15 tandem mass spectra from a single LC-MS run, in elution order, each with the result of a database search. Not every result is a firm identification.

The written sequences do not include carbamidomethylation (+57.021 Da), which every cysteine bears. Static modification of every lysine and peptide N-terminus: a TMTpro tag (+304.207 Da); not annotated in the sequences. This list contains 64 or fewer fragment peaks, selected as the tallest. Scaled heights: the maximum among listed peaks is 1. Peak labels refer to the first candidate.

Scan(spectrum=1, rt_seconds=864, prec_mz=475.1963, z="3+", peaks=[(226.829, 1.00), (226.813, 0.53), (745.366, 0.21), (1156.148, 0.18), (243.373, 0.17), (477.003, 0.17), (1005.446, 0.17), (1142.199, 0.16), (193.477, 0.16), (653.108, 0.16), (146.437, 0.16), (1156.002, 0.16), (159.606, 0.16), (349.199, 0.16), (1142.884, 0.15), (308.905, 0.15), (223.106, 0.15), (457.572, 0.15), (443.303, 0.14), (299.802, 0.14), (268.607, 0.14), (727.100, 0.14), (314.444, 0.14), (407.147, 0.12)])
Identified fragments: nothing assigned
Peptide call: no reliable match

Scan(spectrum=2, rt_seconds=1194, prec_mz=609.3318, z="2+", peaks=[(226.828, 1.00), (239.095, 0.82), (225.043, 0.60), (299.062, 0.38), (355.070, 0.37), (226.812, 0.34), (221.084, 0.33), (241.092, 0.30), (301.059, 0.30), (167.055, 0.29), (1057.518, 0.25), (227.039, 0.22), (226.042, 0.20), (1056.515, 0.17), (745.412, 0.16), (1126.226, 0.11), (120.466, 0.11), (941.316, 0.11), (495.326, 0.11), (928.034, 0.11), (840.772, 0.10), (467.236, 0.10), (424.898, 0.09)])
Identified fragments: nothing assigned
Peptide call: unidentified

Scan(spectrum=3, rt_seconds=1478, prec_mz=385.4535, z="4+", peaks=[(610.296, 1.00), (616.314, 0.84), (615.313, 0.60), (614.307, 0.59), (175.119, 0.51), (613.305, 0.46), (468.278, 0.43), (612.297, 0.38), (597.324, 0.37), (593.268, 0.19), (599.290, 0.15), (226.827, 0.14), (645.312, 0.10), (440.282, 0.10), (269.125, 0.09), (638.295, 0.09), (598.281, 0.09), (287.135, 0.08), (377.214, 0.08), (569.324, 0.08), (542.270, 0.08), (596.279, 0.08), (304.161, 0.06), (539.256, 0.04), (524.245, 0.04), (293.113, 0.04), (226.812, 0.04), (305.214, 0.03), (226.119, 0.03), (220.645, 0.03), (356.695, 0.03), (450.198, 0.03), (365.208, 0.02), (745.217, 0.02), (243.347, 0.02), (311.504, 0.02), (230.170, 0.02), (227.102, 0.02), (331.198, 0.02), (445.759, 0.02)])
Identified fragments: nothing assigned
Peptide call: none found

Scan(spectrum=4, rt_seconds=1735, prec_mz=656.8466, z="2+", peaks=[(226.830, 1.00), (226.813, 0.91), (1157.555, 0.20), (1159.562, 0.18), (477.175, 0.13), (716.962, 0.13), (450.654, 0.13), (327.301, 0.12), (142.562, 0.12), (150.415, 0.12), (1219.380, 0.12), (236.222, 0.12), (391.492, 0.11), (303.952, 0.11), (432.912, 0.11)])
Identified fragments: nothing assigned
Peptide call: none found

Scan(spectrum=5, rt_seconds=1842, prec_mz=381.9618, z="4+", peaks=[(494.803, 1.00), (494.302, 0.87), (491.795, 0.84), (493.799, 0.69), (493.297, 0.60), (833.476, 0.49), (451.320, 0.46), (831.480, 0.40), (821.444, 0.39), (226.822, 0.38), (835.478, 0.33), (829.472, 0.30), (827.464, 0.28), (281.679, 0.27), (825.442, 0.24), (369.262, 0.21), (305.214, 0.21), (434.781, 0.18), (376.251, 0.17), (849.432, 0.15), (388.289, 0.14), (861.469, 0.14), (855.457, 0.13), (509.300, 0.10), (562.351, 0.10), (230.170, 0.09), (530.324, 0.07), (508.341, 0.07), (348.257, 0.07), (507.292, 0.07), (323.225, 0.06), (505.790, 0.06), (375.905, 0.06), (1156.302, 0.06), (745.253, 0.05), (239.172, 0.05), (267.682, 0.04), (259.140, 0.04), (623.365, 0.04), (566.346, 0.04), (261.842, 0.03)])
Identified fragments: nothing assigned
Peptide call: no reliable match

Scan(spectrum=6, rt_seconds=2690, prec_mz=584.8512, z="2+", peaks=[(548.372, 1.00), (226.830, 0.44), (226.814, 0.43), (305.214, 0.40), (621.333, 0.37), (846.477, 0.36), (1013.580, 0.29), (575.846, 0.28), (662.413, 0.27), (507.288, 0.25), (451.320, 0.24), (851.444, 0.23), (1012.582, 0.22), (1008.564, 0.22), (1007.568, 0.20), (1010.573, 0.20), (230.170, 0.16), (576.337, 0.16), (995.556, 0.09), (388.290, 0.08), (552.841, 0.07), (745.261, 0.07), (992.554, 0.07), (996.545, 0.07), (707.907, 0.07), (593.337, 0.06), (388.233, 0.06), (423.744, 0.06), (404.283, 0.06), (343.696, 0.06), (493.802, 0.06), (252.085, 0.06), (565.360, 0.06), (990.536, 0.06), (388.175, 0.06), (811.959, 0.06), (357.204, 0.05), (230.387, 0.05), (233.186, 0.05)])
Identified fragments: nothing assigned
Peptide call: no reliable match

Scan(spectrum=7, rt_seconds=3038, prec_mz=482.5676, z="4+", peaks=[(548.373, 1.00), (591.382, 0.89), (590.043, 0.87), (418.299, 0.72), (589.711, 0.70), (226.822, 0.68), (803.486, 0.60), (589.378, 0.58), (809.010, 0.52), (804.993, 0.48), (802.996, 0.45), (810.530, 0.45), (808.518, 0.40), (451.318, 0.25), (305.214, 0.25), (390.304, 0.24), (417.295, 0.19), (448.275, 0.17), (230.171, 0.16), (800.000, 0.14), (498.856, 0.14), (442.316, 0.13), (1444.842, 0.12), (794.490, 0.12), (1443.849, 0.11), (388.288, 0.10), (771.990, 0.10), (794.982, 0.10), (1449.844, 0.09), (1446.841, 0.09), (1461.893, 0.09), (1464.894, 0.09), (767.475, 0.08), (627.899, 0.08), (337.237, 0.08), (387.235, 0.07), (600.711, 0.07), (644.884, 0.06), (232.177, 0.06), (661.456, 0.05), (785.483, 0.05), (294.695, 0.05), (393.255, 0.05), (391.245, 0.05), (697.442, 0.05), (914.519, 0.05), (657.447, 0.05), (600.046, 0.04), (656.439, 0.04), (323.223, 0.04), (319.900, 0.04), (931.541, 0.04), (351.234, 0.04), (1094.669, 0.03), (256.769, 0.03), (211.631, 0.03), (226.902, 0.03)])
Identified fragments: 451.318 = y1, 442.316 = y2^2+, 498.856 = y3^2+, 627.899 = y5^2+, 418.299 = b1, 337.237 = b3^2+, 697.442 = y6-NH3^2+, 656.439 = b3-NH3, 785.483 = b4-NH3, 914.519 = b5-NH3, 390.304 = a1, 305.214 = intact tag
Peptide call: IVREEIKK - 85%
Chemical formula: C69[13C]21H158N16[15N]6O22; Intensity explained: 17%; Cleavages seen: 5 of 7; Source protein: Putative phosphate regulon protein (Bd2761, Q6MJL4); Stretches of unproven order: V2-R3

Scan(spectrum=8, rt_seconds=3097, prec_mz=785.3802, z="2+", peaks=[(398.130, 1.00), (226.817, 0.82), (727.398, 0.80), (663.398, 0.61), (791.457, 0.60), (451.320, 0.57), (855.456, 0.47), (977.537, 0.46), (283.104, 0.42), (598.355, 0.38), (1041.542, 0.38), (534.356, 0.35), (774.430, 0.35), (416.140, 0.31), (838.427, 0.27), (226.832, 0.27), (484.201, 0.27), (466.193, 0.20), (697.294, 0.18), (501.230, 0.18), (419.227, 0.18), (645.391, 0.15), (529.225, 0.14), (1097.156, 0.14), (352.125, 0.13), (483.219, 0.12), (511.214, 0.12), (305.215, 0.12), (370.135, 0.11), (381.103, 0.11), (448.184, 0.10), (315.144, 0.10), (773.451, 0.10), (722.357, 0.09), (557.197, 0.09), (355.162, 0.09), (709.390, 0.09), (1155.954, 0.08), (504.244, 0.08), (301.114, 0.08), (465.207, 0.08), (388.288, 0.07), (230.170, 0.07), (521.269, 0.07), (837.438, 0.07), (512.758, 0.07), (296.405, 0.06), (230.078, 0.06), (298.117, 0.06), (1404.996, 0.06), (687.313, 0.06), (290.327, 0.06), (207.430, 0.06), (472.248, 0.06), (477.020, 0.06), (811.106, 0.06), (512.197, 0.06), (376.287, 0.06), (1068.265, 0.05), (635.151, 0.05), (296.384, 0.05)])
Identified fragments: nothing assigned
Peptide call: unassigned

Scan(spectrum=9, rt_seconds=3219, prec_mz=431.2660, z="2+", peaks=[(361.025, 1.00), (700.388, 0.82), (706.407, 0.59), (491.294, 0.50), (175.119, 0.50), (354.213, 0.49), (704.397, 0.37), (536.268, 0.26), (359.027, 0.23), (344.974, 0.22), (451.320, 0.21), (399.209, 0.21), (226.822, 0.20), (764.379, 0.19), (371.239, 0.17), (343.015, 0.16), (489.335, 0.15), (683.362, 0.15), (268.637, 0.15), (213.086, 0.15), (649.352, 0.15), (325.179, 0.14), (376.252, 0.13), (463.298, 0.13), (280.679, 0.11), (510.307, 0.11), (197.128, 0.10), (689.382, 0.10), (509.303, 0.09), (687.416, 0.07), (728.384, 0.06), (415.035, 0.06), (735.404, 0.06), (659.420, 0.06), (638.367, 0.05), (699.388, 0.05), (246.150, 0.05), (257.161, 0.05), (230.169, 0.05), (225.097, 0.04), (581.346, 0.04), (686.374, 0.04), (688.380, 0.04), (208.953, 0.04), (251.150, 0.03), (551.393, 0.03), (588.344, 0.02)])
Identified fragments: nothing assigned
Peptide call: unassigned

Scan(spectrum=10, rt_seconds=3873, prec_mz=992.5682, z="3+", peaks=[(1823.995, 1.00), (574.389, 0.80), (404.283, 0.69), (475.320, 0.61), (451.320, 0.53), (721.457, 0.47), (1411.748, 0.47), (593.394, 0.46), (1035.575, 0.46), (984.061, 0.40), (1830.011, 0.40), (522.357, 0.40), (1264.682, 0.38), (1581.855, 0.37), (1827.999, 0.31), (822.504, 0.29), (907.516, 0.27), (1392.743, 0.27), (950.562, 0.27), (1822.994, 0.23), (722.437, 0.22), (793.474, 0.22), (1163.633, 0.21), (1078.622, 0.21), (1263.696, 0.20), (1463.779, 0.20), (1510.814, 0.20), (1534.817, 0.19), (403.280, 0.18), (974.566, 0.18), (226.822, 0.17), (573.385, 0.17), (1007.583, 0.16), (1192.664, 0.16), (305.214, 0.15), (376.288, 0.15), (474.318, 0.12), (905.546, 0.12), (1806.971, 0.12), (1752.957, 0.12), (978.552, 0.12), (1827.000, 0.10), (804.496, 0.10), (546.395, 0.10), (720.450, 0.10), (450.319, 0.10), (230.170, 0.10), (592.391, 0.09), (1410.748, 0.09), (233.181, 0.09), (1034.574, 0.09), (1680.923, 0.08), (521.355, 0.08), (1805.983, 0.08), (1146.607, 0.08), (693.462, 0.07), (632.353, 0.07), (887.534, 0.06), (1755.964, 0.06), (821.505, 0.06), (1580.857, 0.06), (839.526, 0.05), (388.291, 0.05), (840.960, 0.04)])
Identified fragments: nothing assigned
Peptide call: unassigned
Some peaks fit a peptide that may have been co-isolated: VAVFTQGANAEAAK [z=2] - 451.320 = y1, 475.320 = b2, 522.357 = y2, 574.389 = b3, 593.394 = y3, 721.457 = b4, 722.437 = y4, 793.474 = y5, 822.504 = b5, 907.516 = y6, 950.562 = b6, 978.552 = y7, 1007.583 = b7, 1035.575 = y8, 1078.622 = b8, 1163.633 = y9, 1192.664 = b9, 1263.696 = b10, 1264.682 = y10, 1392.743 = b11, 1411.748 = y11, 1463.779 = b12, 1510.814 = y12, 1534.817 = b13, 1581.855 = y13

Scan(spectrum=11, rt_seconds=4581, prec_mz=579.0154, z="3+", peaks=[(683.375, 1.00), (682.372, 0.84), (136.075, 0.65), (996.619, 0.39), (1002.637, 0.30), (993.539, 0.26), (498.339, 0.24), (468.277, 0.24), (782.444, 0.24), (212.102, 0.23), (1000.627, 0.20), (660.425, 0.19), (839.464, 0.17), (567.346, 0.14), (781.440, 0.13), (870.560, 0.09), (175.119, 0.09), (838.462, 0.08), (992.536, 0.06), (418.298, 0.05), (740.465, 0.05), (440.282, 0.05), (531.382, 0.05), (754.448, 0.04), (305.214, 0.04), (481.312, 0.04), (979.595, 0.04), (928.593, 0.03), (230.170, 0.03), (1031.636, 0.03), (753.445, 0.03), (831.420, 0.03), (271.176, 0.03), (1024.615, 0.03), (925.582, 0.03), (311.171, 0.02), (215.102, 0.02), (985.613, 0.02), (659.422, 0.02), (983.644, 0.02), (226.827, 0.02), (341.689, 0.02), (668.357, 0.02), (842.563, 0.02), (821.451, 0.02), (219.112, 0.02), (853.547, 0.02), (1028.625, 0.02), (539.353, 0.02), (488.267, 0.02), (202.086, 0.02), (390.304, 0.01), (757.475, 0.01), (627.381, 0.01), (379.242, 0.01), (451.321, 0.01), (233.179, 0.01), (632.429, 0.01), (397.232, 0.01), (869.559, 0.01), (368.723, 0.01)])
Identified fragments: nothing assigned
Peptide call: unknown

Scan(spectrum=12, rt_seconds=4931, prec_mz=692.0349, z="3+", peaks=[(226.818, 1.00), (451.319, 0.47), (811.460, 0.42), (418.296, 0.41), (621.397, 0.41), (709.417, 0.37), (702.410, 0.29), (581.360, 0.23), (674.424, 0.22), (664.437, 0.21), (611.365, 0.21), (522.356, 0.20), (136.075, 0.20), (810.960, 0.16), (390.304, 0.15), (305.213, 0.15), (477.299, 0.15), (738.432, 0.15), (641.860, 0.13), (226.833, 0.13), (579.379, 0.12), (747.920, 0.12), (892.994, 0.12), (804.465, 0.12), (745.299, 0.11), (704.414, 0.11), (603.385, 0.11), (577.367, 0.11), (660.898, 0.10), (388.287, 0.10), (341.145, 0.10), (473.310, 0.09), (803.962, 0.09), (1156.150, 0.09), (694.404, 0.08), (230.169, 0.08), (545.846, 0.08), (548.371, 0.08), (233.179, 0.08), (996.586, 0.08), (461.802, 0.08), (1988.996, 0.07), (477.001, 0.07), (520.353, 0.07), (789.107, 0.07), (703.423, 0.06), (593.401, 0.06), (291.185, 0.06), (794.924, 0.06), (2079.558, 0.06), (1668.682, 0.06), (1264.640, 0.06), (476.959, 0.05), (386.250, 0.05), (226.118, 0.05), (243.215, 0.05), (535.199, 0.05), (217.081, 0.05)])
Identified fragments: nothing assigned
Peptide call: no confident match

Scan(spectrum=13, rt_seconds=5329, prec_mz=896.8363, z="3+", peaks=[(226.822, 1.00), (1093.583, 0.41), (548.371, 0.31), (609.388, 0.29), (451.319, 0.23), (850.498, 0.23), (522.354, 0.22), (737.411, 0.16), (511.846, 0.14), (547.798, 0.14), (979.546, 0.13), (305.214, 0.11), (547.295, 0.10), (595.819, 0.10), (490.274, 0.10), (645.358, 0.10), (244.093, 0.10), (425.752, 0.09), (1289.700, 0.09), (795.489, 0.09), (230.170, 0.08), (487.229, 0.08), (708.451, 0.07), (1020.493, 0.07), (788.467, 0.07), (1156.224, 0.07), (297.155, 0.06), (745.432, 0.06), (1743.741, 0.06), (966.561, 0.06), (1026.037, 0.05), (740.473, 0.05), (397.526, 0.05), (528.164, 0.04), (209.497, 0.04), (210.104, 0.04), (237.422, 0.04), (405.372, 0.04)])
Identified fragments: 451.319 = y1, 522.354 = y2, 609.388 = y3, 708.451 = y4, 795.489 = y5, 737.411 = b4, 850.498 = b5, 979.546 = b6, 1093.583 = b7, 1289.700 = b9, 305.214 = intact tag
Peptide call: LDGFIENPVVLQYTSVSAK - 90%
Chemical formula: C111[13C]14H200N24[15N]4O36; Intensity explained: 39%; Cleavages seen: 10 of 18; Source protein: ABC transporter, periplasmic domain (Bd1057, Q6MP13); Stretches of unproven order: L1-F4, P8-V9, V10-T14

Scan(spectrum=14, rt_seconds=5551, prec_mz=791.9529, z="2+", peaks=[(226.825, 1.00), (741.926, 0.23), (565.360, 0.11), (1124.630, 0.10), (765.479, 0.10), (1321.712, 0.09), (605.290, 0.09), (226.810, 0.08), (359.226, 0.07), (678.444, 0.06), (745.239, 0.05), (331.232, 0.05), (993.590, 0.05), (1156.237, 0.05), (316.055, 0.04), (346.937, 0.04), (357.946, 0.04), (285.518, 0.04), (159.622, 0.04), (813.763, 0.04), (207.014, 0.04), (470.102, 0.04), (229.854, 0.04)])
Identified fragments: nothing assigned
Peptide call: none found

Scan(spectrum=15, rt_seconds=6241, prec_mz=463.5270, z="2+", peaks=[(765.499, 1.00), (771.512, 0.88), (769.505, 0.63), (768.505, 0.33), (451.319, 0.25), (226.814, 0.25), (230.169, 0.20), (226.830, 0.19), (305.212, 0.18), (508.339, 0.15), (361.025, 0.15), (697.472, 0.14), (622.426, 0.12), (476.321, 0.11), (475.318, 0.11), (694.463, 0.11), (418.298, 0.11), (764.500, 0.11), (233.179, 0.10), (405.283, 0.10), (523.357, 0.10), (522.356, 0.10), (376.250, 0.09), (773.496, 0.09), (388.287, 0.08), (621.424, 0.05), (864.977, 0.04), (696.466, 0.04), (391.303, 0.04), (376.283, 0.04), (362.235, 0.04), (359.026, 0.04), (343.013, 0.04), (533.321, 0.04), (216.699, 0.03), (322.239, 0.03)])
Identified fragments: nothing assigned
Peptide call: no peptide assigned

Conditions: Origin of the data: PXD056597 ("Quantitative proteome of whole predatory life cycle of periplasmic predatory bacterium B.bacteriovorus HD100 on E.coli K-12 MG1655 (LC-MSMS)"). In terms of species, the sample is from Bdellovibrio bacteriovorus HD100. Proteolysis was carried out with trypsin. Source instrument: Orbitrap Fusion Lumos.